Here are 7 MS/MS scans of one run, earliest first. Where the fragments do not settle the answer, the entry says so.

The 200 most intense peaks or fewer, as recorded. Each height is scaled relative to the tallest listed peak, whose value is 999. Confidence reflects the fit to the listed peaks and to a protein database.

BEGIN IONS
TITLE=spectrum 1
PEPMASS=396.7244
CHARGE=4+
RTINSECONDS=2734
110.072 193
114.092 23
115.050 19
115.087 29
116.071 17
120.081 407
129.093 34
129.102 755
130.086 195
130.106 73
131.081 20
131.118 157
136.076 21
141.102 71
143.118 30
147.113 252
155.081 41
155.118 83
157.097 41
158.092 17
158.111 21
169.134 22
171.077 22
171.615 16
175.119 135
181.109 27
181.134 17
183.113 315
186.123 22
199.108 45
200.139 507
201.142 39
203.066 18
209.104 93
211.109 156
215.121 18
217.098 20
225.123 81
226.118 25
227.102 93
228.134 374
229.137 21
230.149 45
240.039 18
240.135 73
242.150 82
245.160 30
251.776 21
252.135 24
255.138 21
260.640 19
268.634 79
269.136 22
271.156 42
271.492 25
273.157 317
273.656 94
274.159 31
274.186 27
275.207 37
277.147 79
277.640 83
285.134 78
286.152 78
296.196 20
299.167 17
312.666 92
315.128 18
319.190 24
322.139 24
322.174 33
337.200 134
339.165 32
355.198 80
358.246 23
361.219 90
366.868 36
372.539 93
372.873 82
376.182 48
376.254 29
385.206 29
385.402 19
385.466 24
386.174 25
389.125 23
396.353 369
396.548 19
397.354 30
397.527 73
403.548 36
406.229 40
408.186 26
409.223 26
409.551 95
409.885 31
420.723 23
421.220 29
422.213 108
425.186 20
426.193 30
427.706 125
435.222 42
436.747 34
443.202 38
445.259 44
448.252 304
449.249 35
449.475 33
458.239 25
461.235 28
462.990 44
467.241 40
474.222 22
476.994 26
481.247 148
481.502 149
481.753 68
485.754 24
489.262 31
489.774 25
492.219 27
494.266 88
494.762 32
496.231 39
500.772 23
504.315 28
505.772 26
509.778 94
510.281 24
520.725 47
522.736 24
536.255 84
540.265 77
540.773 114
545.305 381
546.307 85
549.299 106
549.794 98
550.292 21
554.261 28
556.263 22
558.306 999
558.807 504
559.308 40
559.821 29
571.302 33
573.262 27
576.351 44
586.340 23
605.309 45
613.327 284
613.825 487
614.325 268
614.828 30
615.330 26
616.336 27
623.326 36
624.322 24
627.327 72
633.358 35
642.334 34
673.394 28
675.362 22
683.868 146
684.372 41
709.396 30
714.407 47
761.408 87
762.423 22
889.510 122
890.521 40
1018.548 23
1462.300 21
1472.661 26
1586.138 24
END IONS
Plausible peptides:
  LNIQPEKQEQTKK, 75%
  none of these, 25%
Interpreted peaks: 129.102 is y1-H2O | 130.086 is y1-NH3 | 130.106 is y1-H2O M+1 | 147.113 is y1 | 200.139 is a2 | 201.142 is a2 M+1 | 211.109 is b2-NH3 | 228.134 is b2 | 229.137 is b2 M+1 | 275.207 is y2 | 355.198 is int PEK | 358.246 is y3-H2O | 372.539 is y9³⁺ | 372.873 is y9³⁺ M+1 | 376.254 is y3 | 436.747 is y7-NH3²⁺ | 445.259 is y7²⁺ | 500.772 is y8-H2O²⁺ | 504.315 is y4 | 509.778 is y8²⁺ | 510.281 is y8²⁺ M+1 | 549.299 is b5-NH3 | 558.306 is y9²⁺ | 558.807 is y9²⁺ M+1 | 559.308 is y9²⁺ M+2 | 613.327 is y10-H2O²⁺ | 613.825 is y10-NH3²⁺ | 614.325 is y10-NH3²⁺ M+1 | 614.828 is y10-NH3²⁺ M+2 | 615.330 is y10-NH3²⁺ M+3 | 633.358 is y5 | 761.408 is y6 | 889.510 is y7 | 890.521 is y7 M+1 | 1018.548 is y8

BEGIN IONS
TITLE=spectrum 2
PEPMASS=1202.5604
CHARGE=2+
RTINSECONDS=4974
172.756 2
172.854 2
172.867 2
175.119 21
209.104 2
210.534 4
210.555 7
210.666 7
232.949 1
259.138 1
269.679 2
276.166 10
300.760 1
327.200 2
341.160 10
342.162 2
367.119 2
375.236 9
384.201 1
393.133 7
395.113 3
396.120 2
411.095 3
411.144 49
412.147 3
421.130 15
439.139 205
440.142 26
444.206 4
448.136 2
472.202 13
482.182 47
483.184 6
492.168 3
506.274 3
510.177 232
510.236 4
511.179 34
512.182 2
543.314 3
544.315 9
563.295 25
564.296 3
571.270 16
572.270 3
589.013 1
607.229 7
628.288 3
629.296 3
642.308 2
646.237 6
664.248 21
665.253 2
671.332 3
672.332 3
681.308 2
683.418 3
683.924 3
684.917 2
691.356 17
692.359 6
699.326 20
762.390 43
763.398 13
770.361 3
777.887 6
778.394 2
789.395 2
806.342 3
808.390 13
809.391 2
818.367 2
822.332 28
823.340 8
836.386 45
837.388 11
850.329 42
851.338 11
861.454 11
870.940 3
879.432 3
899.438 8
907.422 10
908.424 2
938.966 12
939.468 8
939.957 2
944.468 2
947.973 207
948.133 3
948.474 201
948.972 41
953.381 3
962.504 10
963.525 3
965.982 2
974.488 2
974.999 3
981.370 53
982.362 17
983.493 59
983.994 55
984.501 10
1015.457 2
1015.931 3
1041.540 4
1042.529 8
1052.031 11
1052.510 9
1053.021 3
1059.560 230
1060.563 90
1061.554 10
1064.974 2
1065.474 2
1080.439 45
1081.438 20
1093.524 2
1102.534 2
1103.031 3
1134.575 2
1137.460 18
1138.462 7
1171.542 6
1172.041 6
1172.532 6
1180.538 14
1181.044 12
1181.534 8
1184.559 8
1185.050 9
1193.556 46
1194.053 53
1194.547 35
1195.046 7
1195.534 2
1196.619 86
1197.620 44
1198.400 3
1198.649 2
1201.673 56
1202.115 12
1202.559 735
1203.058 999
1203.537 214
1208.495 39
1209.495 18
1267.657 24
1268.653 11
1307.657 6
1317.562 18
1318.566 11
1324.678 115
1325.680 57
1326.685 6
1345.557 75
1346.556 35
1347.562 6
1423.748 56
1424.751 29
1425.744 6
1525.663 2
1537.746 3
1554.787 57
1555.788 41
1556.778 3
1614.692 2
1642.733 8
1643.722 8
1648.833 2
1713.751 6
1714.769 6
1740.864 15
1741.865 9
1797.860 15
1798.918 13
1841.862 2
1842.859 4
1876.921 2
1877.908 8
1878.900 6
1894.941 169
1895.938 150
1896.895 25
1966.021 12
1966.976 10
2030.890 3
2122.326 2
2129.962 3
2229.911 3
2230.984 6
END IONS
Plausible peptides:
  C(+39.99)GTHAPGWMVGAHPTVAQGMVTR, 70%
  none of these, 30%
Interpreted peaks: 175.119 is y1 | 209.104 is int HA | 259.138 is y2-NH3 | 276.166 is y2 | 341.160 is int PGW | 342.162 is int PGW M+1 | 375.236 is y3 | 411.144 is a4 | 412.147 is a4 M+1 | 421.130 is b4-H2O | 439.139 is b4 | 440.142 is b4 M+1 | 472.202 is int PGWM | 482.182 is a5 | 483.184 is a5 M+1 | 492.168 is b5-H2O | 506.274 is y4 | 510.177 is b5 | 511.179 is b5 M+1 | 512.182 is b5 M+2 | 563.295 is y5 | 564.296 is y5 M+1 | 571.270 is int PGWMV | 572.270 is int PGWMV M+1 | 607.229 is b6 | 628.288 is int PGWMVG | 629.296 is int PGWMVG M+1 | 646.237 is b7-H2O | 664.248 is b7 | 665.253 is b7 M+1 | 691.356 is y6 | 692.359 is y6 M+1 | 762.390 is y7 | 763.398 is y7 M+1 | 822.332 is a8 | 823.340 is a8 M+1 | 850.329 is b8 | 851.338 is b8 M+1 | 861.454 is y8 | 870.940 is y16²⁺ | 938.966 is y18-H2O²⁺ | 939.468 is y18-H2O²⁺ M+1 | 947.973 is y18²⁺ | 948.474 is y18²⁺ M+1 | 948.972 is y18²⁺ M+2 | 953.381 is a9 | 962.504 is y9 | 974.488 is y19-H2O²⁺ | 981.370 is b9 | 983.493 is y19²⁺ | 983.994 is y19²⁺ M+1 | 984.501 is y19²⁺ M+2 | 1042.529 is y10-NH3 | 1052.031 is y20²⁺ | 1059.560 is y10 | 1060.563 is y10 M+1 | 1064.974 is b21²⁺ | 1065.474 is b21²⁺ M+1 | 1080.439 is b10 | 1081.438 is b10 M+1 | 1137.460 is b11 | 1138.462 is b11 M+1 | 1193.556 is prec-H2O²⁺ | 1194.053 is prec-H2O²⁺ M+1 | 1194.547 is prec-H2O²⁺ M+2 | 1195.046 is prec-H2O²⁺ M+3 | 1196.619 is y11 | 1197.620 is y11 M+1 | 1202.559 is prec²⁺ | 1203.058 is prec²⁺ M+1 | 1208.495 is b12 | 1209.495 is b12 M+1 | 1267.657 is y12 | 1268.653 is y12 M+1 | 1307.657 is y13-NH3 | 1317.562 is a13 | 1318.566 is a13 M+1 | 1324.678 is y13 | 1325.680 is y13 M+1 | 1326.685 is y13 M+2 | 1345.557 is b13 | 1346.556 is b13 M+1 | 1347.562 is b13 M+2 | 1423.748 is y14 | 1424.751 is y14 M+1 | 1425.744 is y14 M+2 | 1554.787 is y15 | 1555.788 is y15 M+1 | 1556.778 is y15 M+2 | 1642.733 is b16 | 1643.722 is b16 M+1 | 1713.751 is b17 | 1714.769 is b17 M+1 | 1740.864 is y16 | 1741.865 is y16 M+1 | 1876.921 is y18-H2O | 1877.908 is y18-NH3 | 1878.900 is y18-NH3 M+1 | 1894.941 is y18 | 1895.938 is y18 M+1

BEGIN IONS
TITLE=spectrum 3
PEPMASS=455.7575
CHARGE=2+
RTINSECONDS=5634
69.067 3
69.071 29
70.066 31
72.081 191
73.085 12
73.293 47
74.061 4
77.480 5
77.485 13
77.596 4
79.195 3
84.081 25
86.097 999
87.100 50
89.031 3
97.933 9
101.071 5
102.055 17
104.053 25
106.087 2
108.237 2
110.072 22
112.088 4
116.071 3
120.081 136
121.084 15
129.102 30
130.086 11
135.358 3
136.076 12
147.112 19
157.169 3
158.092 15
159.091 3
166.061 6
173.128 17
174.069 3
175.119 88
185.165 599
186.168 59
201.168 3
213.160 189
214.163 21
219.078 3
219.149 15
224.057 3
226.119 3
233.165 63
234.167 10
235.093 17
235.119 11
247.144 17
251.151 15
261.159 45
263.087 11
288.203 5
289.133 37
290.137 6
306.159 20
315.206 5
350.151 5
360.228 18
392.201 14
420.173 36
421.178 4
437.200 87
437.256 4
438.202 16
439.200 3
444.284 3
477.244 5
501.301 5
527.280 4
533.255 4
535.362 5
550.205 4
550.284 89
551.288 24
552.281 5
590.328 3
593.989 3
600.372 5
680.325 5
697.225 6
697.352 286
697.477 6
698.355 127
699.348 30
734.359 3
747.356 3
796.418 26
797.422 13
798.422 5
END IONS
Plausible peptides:
  IVFIMMR as its M+1 isotope, 99%
Interpreted peaks: 72.081 is imm. V | 73.085 is imm. V M+1 | 86.097 is imm. L/I | 87.100 is imm. L/I M+1 | 104.053 is imm. M | 112.088 is imm. R-NH3 | 120.081 is imm. F | 121.084 is imm. F M+1 | 158.092 is y1-NH3 | 175.119 is y1 | 185.165 is a2 | 186.168 is a2 M+1 | 213.160 is b2 | 214.163 is b2 M+1 | 219.149 is int VF-CO | 233.165 is int FI-CO | 234.167 is int FI-CO M+1 | 235.093 is int MM-CO | 247.144 is int VF | 261.159 is int FI | 263.087 is int MM | 289.133 is y2-NH3 | 290.137 is y2-NH3 M+1 | 306.159 is y2 | 360.228 is b3 | 392.201 is int FIM | 420.173 is y3-NH3 | 421.178 is y3-NH3 M+1 | 437.200 is y3 | 438.202 is y3 M+1 | 533.255 is y4-NH3 | 550.284 is y4 | 551.288 is y4 M+1 | 680.325 is y5-NH3 | 697.352 is y5 | 698.355 is y5 M+1 | 796.418 is y6 | 797.422 is y6 M+1 | 798.422 is y6 M+2

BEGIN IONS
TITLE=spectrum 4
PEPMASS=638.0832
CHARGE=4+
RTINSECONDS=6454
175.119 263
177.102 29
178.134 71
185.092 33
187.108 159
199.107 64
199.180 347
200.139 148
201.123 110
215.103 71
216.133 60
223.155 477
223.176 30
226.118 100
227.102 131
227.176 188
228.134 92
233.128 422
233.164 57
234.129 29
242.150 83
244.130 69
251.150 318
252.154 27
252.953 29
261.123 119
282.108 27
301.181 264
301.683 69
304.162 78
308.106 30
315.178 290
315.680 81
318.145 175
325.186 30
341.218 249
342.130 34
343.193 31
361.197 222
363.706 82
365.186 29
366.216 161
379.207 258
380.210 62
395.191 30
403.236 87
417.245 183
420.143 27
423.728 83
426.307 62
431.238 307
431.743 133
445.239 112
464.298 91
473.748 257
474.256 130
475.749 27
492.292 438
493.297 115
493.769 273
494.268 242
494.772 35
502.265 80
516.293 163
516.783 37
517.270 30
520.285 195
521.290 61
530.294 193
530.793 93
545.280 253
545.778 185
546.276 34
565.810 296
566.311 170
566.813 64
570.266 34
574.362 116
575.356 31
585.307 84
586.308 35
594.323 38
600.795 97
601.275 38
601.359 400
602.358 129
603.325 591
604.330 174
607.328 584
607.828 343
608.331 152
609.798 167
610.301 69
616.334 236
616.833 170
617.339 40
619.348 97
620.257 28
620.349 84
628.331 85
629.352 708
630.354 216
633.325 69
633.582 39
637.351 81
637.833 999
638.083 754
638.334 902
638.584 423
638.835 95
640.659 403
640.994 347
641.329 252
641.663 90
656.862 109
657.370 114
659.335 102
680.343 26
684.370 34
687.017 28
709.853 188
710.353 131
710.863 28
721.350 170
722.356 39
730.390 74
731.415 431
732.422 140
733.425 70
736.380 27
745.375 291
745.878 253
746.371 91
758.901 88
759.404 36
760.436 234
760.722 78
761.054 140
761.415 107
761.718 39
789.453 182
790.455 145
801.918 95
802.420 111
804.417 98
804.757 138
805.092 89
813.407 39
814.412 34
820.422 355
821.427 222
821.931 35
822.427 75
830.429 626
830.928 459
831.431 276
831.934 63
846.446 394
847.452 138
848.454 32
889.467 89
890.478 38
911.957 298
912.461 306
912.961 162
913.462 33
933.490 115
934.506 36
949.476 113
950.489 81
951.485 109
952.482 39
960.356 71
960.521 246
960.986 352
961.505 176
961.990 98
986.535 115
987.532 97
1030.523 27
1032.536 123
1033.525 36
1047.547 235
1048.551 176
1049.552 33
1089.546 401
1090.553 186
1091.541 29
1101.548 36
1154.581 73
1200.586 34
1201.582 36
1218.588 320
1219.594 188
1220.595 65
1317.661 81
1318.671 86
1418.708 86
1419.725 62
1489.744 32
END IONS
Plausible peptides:
  HIQLHPYGLATVEGWDKWLER as its M+1 isotope, 99%
Interpreted peaks: 175.119 is y1 | 201.123 is int TV | 216.133 is int DK-CO | 223.155 is a2 | 233.128 is int PY-CO | 242.150 is int IQ | 244.130 is int DK | 251.150 is b2 | 252.154 is b2 M+1 | 261.123 is int PY | 304.162 is y2 | 315.178 is b5²⁺ | 315.680 is b5²⁺ M+1 | 318.145 is int PYG | 361.197 is b3-H2O | 363.706 is b6²⁺ | 366.216 is y5²⁺ | 379.207 is b3 | 380.210 is b3 M+1 | 417.245 is y3 | 423.728 is y6²⁺ | 445.239 is b7²⁺ | 464.298 is a4 | 473.748 is b8²⁺ | 492.292 is b4 | 493.297 is b4 M+1 | 502.265 is int PYGLA | 530.294 is b9²⁺ | 530.793 is b9²⁺ M+1 | 545.280 is y8²⁺ | 545.778 is y8²⁺ M+1 | 546.276 is y8²⁺ M+2 | 565.810 is b10²⁺ | 566.311 is b10²⁺ M+1 | 566.813 is b10²⁺ M+2 | 585.307 is y4-H2O | 586.308 is y4-H2O M+1 | 600.795 is y9-H2O²⁺ | 601.359 is a5 | 602.358 is a5 M+1 | 603.325 is y4 | 604.330 is y4 M+1 | 607.328 is b11-H2O²⁺ | 607.828 is b11-H2O²⁺ M+1 | 608.331 is b11-H2O²⁺ M+2 | 609.798 is y9²⁺ | 610.301 is y9²⁺ M+1 | 616.334 is b11²⁺ | 616.833 is b11²⁺ M+1 | 617.339 is b11²⁺ M+2 | 629.352 is b5 | 630.354 is b5 M+1 | 633.325 is prec-H2O⁴⁺ | 633.582 is prec-NH3⁴⁺ | 637.833 is prec⁴⁺ | 638.083 is prec⁴⁺ M+1 | 638.334 is prec⁴⁺ M+2 | 638.584 is prec⁴⁺ M+3 | 640.659 is y16³⁺ | 640.994 is y16³⁺ M+1 | 641.329 is y16³⁺ M+2 | 641.663 is y16³⁺ M+3 | 656.862 is b12-H2O²⁺ | 659.335 is y10²⁺ | 709.853 is y11²⁺ | 710.353 is y11²⁺ M+1 | 730.390 is b13²⁺ | 731.415 is y5 | 732.422 is y5 M+1 | 733.425 is y5 M+2 | 745.375 is y12²⁺ | 745.878 is y12²⁺ M+1 | 758.901 is b14²⁺ | 759.404 is b14²⁺ M+1 | 801.918 is y13²⁺ | 802.420 is y13²⁺ M+1 | 804.417 is y20³⁺ | 804.757 is y20³⁺ M+1 | 805.092 is y20³⁺ M+2 | 830.429 is y14²⁺ | 830.928 is y14²⁺ M+1 | 831.431 is y14²⁺ M+2 | 831.934 is y14²⁺ M+3 | 846.446 is y6 | 847.452 is y6 M+1 | 848.454 is y6 M+2 | 889.467 is b7 | 890.478 is b7 M+1 | 911.957 is y15²⁺ | 912.461 is y15²⁺ M+1 | 912.961 is y15²⁺ M+2 | 913.462 is y15²⁺ M+3 | 951.485 is y16-H2O²⁺ | 1032.536 is y7 | 1089.546 is y8 | 1090.553 is y8 M+1 | 1200.586 is y9-H2O | 1201.582 is y9-H2O M+1 | 1218.588 is y9 | 1219.594 is y9 M+1 | 1220.595 is y9 M+2 | 1317.661 is y10 | 1318.671 is y10 M+1 | 1418.708 is y11 | 1489.744 is y12

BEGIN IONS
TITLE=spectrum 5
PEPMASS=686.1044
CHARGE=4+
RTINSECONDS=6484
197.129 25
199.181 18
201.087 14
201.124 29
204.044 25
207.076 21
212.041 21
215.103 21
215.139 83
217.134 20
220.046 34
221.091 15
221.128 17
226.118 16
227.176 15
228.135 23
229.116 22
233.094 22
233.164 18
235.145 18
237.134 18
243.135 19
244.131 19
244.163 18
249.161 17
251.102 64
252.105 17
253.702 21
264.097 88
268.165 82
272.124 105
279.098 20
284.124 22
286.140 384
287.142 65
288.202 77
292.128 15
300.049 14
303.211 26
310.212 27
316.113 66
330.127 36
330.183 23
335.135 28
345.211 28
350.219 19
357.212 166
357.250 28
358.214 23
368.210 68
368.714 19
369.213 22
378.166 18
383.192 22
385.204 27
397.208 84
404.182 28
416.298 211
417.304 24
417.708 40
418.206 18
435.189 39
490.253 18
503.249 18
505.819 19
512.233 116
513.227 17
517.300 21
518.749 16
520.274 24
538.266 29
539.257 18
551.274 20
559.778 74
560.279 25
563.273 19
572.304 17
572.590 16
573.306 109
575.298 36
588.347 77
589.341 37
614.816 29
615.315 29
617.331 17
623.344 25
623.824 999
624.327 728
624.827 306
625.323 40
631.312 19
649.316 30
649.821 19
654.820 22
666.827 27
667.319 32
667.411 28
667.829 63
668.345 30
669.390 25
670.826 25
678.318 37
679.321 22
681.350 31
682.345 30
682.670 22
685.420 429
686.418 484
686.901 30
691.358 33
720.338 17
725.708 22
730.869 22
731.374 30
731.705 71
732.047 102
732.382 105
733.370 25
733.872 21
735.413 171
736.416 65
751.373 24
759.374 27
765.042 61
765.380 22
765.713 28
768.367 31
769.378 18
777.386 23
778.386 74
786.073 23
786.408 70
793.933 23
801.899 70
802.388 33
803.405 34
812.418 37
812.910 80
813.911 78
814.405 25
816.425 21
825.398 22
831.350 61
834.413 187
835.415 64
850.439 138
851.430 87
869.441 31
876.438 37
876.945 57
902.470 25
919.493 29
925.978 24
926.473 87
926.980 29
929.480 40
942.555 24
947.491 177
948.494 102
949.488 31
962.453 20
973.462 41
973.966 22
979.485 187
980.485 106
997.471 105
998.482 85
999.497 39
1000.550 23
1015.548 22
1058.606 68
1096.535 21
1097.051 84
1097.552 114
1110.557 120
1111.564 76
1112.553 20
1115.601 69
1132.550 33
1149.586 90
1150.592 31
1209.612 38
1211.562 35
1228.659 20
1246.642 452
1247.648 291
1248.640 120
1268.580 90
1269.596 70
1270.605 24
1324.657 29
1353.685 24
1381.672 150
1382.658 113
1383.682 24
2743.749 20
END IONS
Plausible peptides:
  IGDVYPVGHTADVGIPGLEDFGDLRK as its M+1 isotope, 99%
Interpreted peaks: 197.129 is int PV | 201.124 is int DL-CO | 215.103 is int DV | 215.139 is int LE-CO | 229.116 is int DL | 243.135 is int LE | 268.165 is int GIP | 272.124 is int GDV | 286.140 is b3 | 287.142 is b3 M+1 | 303.211 is y2 | 357.212 is a4 | 358.214 is a4 M+1 | 368.210 is y6²⁺ | 368.714 is y6²⁺ M+1 | 378.166 is int DVY | 385.204 is b4 | 397.208 is int PGLE | 416.298 is y3 | 417.304 is y3 M+1 | 435.189 is int GDVY | 490.253 is y8²⁺ | 512.233 is int PGLED | 538.266 is y9-NH3²⁺ | 575.298 is y10²⁺ | 588.347 is y5 | 614.816 is y11-H2O²⁺ | 615.315 is y11-H2O²⁺ M+1 | 623.824 is y11²⁺ | 624.327 is y11²⁺ M+1 | 624.827 is y11²⁺ M+2 | 625.323 is y11²⁺ M+3 | 681.350 is prec-H2O⁴⁺ | 731.705 is y21³⁺ | 735.413 is y6 | 736.416 is y6 M+1 | 786.073 is y22³⁺ | 786.408 is y22³⁺ M+1 | 850.439 is y7 | 851.430 is y16²⁺ | 876.438 is y25³⁺ | 962.453 is y8-NH3 | 979.485 is y8 | 980.485 is y8 M+1 | 1096.535 is b22-H2O²⁺ | 1097.051 is y21²⁺ | 1097.552 is y21²⁺ M+1 | 1110.557 is b11 | 1111.564 is b11 M+1 | 1132.550 is y10-NH3 | 1149.586 is y10 | 1150.592 is y10 M+1 | 1246.642 is y11 | 1247.648 is y11 M+1 | 1248.640 is y11 M+2 | 1324.657 is b13 | 1353.685 is a14 | 1381.672 is b14

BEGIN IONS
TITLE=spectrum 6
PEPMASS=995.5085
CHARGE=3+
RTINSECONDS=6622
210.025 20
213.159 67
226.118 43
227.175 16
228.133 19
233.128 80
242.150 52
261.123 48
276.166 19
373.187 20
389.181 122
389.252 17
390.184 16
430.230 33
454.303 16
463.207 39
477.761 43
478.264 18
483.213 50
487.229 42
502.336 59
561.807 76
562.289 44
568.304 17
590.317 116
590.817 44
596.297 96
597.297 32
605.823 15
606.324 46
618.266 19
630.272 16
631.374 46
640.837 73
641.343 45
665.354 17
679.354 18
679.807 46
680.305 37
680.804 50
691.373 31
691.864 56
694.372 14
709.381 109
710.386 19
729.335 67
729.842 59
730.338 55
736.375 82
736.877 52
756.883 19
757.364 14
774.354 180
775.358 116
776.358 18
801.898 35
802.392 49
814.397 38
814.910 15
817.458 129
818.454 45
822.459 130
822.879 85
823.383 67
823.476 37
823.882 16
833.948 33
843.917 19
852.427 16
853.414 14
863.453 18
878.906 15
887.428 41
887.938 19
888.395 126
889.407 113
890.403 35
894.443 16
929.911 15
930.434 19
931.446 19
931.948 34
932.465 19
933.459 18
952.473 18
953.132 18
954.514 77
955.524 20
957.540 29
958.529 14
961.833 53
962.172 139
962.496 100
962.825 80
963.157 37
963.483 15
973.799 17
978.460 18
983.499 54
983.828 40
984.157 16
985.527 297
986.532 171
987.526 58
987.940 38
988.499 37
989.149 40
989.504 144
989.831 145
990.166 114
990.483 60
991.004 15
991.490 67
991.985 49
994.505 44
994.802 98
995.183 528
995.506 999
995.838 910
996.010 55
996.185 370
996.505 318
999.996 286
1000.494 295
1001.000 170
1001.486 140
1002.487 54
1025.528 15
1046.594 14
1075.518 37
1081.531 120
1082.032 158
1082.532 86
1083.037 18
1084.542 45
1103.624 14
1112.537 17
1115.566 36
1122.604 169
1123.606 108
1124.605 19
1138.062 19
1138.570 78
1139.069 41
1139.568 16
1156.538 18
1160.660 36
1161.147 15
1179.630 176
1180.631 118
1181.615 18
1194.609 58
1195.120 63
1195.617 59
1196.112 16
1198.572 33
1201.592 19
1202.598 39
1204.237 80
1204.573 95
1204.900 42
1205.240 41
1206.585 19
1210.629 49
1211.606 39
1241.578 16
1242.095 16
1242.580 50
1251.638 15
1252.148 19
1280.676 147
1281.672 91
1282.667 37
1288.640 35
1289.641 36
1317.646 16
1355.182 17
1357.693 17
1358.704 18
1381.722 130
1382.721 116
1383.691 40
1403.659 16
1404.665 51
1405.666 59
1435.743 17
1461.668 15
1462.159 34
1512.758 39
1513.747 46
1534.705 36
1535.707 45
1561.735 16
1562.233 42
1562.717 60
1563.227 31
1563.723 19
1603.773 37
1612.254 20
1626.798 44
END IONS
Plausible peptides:
  KGC(+57.02)HLLLYPGAFNMTTGPAHWELLTR as its M+1 isotope, 99%
Interpreted peaks: 226.118 is int PGA | 227.175 is int LL | 233.128 is int YP-CO | 261.123 is int YP | 276.166 is y2 | 373.187 is int PGAF | 389.181 is int YPGA | 389.252 is y3 | 390.184 is int YPGA M+1 | 477.761 is y7²⁺ | 478.264 is y7²⁺ M+1 | 483.213 is b4 | 487.229 is int PGAFN | 502.336 is y4 | 561.807 is y9²⁺ | 568.304 is a5 | 590.317 is y10²⁺ | 590.817 is y10²⁺ M+1 | 596.297 is b5 | 597.297 is b5 M+1 | 605.823 is b11²⁺ | 606.324 is b11²⁺ M+1 | 618.266 is int PGAFNM | 631.374 is y5 | 640.837 is y11²⁺ | 641.343 is y11²⁺ M+1 | 679.354 is b12²⁺ | 691.373 is y12²⁺ | 709.381 is b6 | 710.386 is b6 M+1 | 736.375 is b13²⁺ | 736.877 is b13²⁺ M+1 | 756.883 is y13²⁺ | 801.898 is b14²⁺ | 802.392 is b14²⁺ M+1 | 817.458 is y6 | 818.454 is y6 M+1 | 822.459 is b7 | 843.917 is b15-NH3²⁺ | 852.427 is b15²⁺ | 887.428 is y15²⁺ | 894.443 is b16-NH3²⁺ | 952.473 is y25³⁺ | 954.514 is y7 | 955.524 is y7 M+1 | 985.527 is b8 | 986.532 is b8 M+1 | 989.504 is prec-NH3³⁺ | 989.831 is prec-NH3³⁺ M+1 | 990.166 is prec-NH3³⁺ M+2 | 991.490 is y18-NH3²⁺ | 991.985 is y18-NH3²⁺ M+1 | 999.996 is y18²⁺ | 1000.494 is y18²⁺ M+1 | 1001.000 is y18²⁺ M+2 | 1075.518 is b20-NH3²⁺ | 1081.531 is y19²⁺ | 1082.032 is y19²⁺ M+1 | 1082.532 is y19²⁺ M+2 | 1083.037 is y19²⁺ M+3 | 1122.604 is y9 | 1123.606 is y9 M+1 | 1124.605 is y9 M+2 | 1138.062 is y20²⁺ | 1138.570 is y20²⁺ M+1 | 1139.069 is y20²⁺ M+2 | 1139.568 is y20²⁺ M+3 | 1179.630 is y10 | 1180.631 is y10 M+1 | 1194.609 is y21²⁺ | 1195.120 is y21²⁺ M+1 | 1195.617 is y21²⁺ M+2 | 1196.112 is y21²⁺ M+3 | 1210.629 is b11 | 1241.578 is b22²⁺ | 1280.676 is y11 | 1281.672 is y11 M+1 | 1282.667 is y11 M+2 | 1357.693 is b12 | 1358.704 is b12 M+1 | 1381.722 is y12 | 1382.721 is y12 M+1 | 1512.758 is y13 | 1626.798 is y14

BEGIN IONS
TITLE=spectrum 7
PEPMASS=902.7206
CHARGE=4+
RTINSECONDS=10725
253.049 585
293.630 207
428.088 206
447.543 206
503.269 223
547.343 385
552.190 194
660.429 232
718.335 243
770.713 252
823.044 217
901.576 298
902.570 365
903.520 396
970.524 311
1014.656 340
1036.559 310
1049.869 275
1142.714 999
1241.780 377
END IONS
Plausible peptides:
  IDNAAELLESFLEGFQDENTQVQLQLLTSIVK as its M+2 isotope, 50%
  none of these, 50%
Interpreted peaks: 547.343 is y5 | 660.429 is y6 | 970.524 is y17-NH3²⁺ | 1014.656 is y9 | 1142.714 is y10 | 1241.780 is y11

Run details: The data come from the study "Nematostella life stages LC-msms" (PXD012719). The sample derives from Nematostella vectensis. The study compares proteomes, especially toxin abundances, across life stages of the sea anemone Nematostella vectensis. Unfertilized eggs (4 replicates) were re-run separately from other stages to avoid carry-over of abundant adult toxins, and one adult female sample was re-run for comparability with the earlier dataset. Eggs dejellied with cysteine; lysis in 8 M urea/ammonium bicarbonate, DTT/iodoacetamide, trypsin digestion, C18 StageTip desalting; nanoUHPLC 180-min gradient on 50 cm PepMap C18, Q Exactive Plus, data-dependent top-15 HCD. The proteins underwent trypsin digestion. Dissociation method: HCD.